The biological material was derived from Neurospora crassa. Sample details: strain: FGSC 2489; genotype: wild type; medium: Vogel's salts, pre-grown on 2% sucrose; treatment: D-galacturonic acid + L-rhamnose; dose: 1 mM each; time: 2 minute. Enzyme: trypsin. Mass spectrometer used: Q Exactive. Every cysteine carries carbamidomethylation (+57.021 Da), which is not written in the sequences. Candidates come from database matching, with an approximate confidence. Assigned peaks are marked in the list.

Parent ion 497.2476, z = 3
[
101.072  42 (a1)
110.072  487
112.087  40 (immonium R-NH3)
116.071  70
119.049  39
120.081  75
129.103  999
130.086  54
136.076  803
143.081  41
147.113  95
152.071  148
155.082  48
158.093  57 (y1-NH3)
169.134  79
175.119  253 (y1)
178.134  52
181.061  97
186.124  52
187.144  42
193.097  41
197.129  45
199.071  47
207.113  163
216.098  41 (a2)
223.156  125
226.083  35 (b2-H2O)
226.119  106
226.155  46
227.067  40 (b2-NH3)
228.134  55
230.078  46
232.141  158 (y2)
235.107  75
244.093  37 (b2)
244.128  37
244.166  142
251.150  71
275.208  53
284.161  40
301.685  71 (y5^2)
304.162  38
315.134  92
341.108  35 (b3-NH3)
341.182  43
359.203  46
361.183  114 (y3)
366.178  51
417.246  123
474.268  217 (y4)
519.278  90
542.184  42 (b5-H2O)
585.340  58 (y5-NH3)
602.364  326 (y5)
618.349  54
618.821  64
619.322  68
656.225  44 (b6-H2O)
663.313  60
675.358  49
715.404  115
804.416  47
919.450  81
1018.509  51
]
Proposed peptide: QDNSDNTIKIEGR, confident
Molecular formula: C59H100N20O25
Calculated mass: 1488.7168 Da
Error: +2.8 ppm
Cleavages seen: 6 of 12
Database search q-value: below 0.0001
Protein match: RNA binding effector protein Scp160 (NCU03897, V5IM50)
Protein positions: 987-999